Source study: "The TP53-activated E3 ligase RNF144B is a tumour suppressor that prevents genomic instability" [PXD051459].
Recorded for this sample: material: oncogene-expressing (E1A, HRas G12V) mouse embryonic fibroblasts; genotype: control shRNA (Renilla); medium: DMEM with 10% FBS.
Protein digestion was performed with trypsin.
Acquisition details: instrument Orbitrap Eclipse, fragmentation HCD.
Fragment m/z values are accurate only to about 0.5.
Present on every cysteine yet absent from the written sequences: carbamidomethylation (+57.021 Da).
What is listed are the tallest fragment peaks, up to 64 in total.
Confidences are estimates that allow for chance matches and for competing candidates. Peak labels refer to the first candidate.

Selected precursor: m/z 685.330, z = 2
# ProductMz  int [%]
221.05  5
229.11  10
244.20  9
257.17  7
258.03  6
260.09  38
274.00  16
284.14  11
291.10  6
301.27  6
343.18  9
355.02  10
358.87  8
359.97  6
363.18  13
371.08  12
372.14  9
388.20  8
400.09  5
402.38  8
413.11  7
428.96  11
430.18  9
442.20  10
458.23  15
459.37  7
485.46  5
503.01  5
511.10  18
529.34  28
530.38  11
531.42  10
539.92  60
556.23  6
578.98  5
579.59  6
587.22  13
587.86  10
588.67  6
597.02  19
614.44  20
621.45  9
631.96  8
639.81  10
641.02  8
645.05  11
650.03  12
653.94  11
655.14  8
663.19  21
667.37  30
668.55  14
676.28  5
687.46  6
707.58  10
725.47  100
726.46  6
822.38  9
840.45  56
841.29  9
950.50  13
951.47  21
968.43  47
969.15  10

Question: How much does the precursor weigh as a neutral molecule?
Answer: The m/z less the proton mass (1.00728), all multiplied by 2, is 1368.645 Da.

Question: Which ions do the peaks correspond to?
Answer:
- 284.14: y2
- 371.08: y3
- 458.23: y4
- 529.34: y5
- 725.47: y7
- 363.18: y7^2+
- 840.45: y8
- 968.43: y9
- 614.44: y11^2+
- 650.03: y12^2+
- 274.00: b3
- 402.38: b4
- 822.38: y8-H2O
- 950.50: y9-H2O
- 951.47: y9-NH3
- 539.92: y10-H2O^2+
- 676.28: precursor-H2O^2+
- 726.46: y7 isotope

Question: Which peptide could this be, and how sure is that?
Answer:
1. AAMQQDPVASSHK - secure, 99%